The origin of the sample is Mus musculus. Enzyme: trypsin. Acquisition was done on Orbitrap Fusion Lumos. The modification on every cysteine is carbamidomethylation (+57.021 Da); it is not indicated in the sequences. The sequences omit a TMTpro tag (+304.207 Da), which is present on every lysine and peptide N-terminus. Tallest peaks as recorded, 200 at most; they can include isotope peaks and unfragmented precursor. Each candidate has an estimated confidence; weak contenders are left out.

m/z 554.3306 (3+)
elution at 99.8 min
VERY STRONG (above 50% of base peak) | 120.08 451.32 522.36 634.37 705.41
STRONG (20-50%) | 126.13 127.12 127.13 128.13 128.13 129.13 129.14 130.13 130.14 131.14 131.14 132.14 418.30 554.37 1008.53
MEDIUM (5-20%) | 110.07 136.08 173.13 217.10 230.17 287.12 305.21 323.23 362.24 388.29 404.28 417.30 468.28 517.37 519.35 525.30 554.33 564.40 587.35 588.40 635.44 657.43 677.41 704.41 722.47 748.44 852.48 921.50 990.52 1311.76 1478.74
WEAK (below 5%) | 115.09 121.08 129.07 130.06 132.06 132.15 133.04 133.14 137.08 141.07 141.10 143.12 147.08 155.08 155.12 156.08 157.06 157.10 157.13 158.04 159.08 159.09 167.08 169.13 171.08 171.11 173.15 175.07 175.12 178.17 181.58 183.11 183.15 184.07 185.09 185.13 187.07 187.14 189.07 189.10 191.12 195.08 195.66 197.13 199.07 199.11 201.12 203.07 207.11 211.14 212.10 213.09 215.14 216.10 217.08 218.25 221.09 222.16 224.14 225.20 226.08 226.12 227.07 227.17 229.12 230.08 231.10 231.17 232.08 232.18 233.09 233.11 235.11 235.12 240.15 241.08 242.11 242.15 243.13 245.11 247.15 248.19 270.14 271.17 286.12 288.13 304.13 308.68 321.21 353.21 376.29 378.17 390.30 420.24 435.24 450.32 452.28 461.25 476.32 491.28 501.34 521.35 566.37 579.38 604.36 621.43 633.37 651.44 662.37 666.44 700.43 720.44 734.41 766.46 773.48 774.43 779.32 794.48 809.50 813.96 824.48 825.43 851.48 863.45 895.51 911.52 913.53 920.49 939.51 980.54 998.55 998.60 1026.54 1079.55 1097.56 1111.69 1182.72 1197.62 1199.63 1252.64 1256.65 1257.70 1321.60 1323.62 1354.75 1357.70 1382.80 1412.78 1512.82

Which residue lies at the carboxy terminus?
Lysine, i.e. K.

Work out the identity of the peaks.
y1 = 451.32, b4 = 705.41, y2 = 522.36, imm(F) = 120.08, b3 = 634.37, reporter ion = 130.13, reporter ion = 132.14, reporter ion = 129.13, reporter ion = 131.14, reporter ion = 131.14, reporter ion = 130.14, reporter ion = 128.13, reporter ion = 129.14, reporter ion = 128.13, reporter ion = 127.13, reporter ion = 127.12, reporter ion = 126.13, b7-H2O = 1008.53, b1 = 418.30, tag ion = 305.21, b5 = 852.48, b6-H2O = 921.50, y3 = 635.44, int SL-CO = 173.13, y4 = 722.47, a4 = 677.41, int FS-H2O = 217.10, b2 = 519.35, p+++ = 554.33, a1 = 390.30, a5 = 824.48, b7 = 1026.54, b6 = 939.51, y5 = 809.50, int SL = 201.12, int SS-H2O = 157.06, int FS = 235.11, imm(F) M+1 = 121.08, b2-H2O = 501.34, a7 = 998.55, int SL-H2O = 183.11, int FS-CO = 207.11, int LA-CO = 157.13, int TD = 217.08, int DA-CO = 159.08, a6 = 911.52, int LA = 185.13, int SS = 175.07, reporter ion = 132.15, int TD-H2O = 199.07, reporter ion = 133.14, int SS-CO = 147.08, int DA = 187.07

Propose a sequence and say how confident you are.
  ITDAFSSLAK [0.99]

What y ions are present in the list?
y1, y2, y3, y4 and y5.

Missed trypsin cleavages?
No site was missed.

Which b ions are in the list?
b1, b2, b3, b4, b5, b6 and b7.